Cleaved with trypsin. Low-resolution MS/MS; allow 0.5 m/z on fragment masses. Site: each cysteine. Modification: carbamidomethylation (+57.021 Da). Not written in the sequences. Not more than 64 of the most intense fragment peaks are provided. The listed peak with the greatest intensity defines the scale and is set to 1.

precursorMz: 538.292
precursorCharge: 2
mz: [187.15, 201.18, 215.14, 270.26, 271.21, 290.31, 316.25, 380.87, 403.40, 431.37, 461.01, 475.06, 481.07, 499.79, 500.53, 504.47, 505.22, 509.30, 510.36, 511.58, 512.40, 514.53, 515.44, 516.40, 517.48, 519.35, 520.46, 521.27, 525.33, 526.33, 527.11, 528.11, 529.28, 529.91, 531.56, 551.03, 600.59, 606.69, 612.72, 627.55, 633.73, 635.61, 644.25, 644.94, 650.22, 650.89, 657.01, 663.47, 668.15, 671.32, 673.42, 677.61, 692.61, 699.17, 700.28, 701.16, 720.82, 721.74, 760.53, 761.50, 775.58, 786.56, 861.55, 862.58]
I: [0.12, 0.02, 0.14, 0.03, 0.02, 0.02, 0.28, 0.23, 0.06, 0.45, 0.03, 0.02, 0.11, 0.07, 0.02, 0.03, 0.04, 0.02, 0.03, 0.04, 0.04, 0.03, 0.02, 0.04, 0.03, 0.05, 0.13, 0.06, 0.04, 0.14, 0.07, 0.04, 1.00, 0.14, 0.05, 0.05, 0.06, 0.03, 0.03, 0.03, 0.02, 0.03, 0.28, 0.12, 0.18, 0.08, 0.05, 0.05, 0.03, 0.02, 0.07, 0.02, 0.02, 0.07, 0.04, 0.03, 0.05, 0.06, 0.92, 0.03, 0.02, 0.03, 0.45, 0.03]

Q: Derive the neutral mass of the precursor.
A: Mass (neutral) 1074.569 Da, computed as (m/z − 1.00728) × 2.

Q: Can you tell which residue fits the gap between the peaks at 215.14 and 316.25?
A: Gap: 101.11 | Match: threonine (T) | Residue mass: 101.05

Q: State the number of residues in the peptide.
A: A total of 9 residues.

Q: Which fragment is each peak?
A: 529.28: precursor-H2O++, 760.53: y6, 431.37: y7++, 861.55: y7, 316.25: b3, 380.87: y6++, 215.14: b2, 187.15: a2, 481.07: y8++, 673.42: b6, 403.40: y3, 663.47: y5, 516.40: y4, 761.50: y6 isotope, 786.56: b7, 862.58: y7 isotope, 290.31: y2

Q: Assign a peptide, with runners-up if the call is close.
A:
#1 DVTPFILDR [0.99]

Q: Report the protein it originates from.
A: Carbohydrate kinase PfkB domain-containing protein (CGI_10020585, K1S0B2), residues 198 to 206; it is shared, with other genes numbering 1.

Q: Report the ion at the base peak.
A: The peak at m/z 529.28 is the ion precursor-H2O++, which here means the whole peptide after loss of water.

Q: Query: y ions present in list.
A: y2, y3, y4, y5, y6, y7 and y8.

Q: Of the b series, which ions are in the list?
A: b2, b3, b6 and b7.